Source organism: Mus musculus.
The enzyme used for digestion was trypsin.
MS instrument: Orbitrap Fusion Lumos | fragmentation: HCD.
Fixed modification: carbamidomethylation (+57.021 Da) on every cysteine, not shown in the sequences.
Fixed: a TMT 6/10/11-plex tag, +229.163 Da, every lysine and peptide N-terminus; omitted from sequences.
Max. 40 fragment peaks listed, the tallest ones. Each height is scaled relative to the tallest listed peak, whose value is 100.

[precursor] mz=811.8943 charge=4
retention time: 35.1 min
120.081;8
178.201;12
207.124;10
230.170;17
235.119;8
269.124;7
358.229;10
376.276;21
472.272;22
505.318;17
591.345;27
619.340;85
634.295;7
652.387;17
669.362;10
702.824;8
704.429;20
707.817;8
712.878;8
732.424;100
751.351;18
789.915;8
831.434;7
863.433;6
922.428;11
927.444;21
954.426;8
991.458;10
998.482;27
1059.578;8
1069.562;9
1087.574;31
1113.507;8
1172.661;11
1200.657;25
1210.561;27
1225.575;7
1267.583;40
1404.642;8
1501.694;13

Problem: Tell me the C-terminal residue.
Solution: K = lysine.

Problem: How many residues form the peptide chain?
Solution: Its length is 27 residues.

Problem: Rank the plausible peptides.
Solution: QGGFLPGGGSLHSAM[Oxidation]TPHGPDADCFEK
Match confidence: 0.99
Other contenders: -

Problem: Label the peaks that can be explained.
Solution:
| m/z | ion |
|---|---|
| 120.081 | imm. F |
| 207.124 | int(PH-CO) |
| 230.170 | whole tag |
| 235.119 | int(PH) |
| 269.124 | int(PGGG) |
| 358.229 | b1 |
| 376.276 | y1 |
| 472.272 | b3 |
| 505.318 | y2 |
| 591.345 | a4 |
| 619.340 | b4 |
| 634.295 | y9^2 |
| 652.387 | y3 |
| 669.362 | b12^2 |
| 702.824 | y10^2 |
| 704.429 | a5 |
| 712.878 | b13^2 |
| 732.424 | b5 |
| 751.351 | y11^2 |
| 863.433 | b16-H2O^2 |
| 922.428 | y15-CH4SO^2 |
| 927.444 | y5 |
| 954.426 | y15^2 |
| 998.482 | y6 |
| 1059.578 | a10 |
| 1069.562 | b10-H2O |
| 1087.574 | b10 |
| 1113.507 | y7 |
| 1172.661 | a11 |
| 1200.657 | b11 |
| 1210.561 | y8 |
| 1267.583 | y9 |
| 1404.642 | y10 |
| 1501.694 | y11 |

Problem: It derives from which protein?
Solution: Homogentisate 1,2-dioxygenase (Hgd, O09173), residues 354 to 380.

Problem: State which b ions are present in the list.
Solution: b1, b3, b4, b5, b10, b11, b12 and b13.